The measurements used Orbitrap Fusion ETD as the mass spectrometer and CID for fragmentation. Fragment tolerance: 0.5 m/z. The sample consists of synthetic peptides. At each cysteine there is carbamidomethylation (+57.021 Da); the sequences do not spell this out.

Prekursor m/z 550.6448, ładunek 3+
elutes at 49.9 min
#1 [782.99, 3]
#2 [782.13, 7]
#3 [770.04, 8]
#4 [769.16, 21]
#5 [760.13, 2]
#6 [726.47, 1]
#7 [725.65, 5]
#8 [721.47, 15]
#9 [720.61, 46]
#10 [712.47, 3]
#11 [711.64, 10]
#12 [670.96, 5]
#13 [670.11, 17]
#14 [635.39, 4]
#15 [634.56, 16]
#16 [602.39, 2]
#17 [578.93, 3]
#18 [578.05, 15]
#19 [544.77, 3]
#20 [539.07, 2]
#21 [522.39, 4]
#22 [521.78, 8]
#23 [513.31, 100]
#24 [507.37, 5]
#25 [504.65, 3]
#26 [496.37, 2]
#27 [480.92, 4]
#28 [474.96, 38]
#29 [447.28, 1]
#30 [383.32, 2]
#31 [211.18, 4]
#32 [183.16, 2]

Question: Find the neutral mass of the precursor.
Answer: 1648.913 Da, calculated as (m/z − 1.00728) × 3.

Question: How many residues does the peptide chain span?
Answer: Its length is 14 residues.

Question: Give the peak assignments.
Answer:
- y4+, 602.39
- y8++, 504.65
- y9++ +F, 578.05
- y10++ +L, 634.56
- y11++ +A, 670.11
- y12++ +T, 720.61
- y12+++, 480.92
- y13++ +P, 769.16
- y13+++, 513.31
- b2+ +LP, 211.18
- y12-H2O++, 711.64
- p-H2O+++, 544.77

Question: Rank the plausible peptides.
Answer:
  LPTALFNSGFWLKR (99%)

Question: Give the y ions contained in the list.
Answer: y4, y8, y9, y10, y11, y12 and y13.

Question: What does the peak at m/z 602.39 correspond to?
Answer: Identity of m/z 602.39: y4+ - the last 4 residues (WLKR), charge 1+.

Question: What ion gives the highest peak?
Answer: That peak, m/z 513.31, is y13+++: the last 13 residues (PTALFNSGFWLKR), charge 3+.

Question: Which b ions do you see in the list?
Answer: b2.